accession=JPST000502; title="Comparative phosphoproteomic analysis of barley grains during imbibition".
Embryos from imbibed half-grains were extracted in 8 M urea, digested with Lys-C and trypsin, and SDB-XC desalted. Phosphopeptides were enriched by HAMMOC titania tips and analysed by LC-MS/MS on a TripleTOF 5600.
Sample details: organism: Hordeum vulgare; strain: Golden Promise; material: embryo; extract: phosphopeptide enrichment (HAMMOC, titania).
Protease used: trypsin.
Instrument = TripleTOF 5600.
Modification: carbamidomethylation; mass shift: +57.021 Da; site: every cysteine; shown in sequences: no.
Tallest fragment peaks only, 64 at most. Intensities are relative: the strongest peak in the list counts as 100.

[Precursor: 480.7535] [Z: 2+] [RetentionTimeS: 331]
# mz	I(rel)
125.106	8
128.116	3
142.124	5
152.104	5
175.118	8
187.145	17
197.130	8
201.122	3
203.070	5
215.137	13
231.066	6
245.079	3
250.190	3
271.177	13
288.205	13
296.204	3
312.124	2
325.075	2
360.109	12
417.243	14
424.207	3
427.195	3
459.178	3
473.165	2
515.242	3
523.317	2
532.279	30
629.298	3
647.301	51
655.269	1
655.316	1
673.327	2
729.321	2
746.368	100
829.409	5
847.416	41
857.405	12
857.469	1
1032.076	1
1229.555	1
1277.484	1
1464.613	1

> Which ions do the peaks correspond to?
  175.12 y1
  288.21 y2
  417.24 y3
  532.28 y4
  647.30 y5
  746.37 y6
  847.42 y7
  424.21 y7^2+
  215.14 b2
  271.18 y2-NH3
  515.24 y4-NH3
  629.30 y5-H2O
  829.41 y7-H2O
  197.13 b2-H2O
  187.15 a2
  201.12 internal-TV
  245.08 internal-DE

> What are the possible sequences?
LTVDDELR, confident

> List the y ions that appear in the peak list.
y1, y2, y3, y4, y5, y6 and y7.

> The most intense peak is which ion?
m/z 746.368 is assigned as y6, that is, the last 6 residues (VDDELR), charge 1+.

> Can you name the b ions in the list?
b2.